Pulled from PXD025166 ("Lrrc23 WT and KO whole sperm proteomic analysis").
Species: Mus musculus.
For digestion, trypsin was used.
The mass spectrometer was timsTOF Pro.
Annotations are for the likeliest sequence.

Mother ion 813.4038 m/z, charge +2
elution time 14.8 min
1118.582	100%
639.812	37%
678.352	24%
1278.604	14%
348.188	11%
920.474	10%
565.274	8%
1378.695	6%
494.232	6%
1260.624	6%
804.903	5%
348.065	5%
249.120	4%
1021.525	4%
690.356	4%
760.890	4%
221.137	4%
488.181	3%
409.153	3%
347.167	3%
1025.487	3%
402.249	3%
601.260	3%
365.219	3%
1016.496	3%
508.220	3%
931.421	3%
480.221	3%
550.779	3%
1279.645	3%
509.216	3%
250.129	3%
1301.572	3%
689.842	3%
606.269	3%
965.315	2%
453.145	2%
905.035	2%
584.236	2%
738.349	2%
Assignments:
y3	347.167
y4	494.232
y5	565.274
y6	678.352
y8	920.474
y9	1021.525
y10	1118.582
y11	1278.604
y11++	639.812
b2	249.120
b3	348.188
b4	508.220
b11	1279.645
y10-H2O++	550.779
y11-H2O	1260.624
p-NH3++	804.903
internal C(cam)PTE	488.181
Best hit: TFVC(cam)PTEIIAFGDR
Certainty: 99%
Calculated mass: 1624.7919 Da
Intensity explained: 77%
Bond coverage: 9 of 13
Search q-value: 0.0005
Protein: Peroxiredoxin-4 (Prdx4, O08807)
Position in protein: 124-137
Taxon: Mus musculus
Measured neutral mass: 1624.793 Da
Specificity: one end was not made by the enzyme
Stretches of unproven order: T1-F2, E7-I8, G12-R14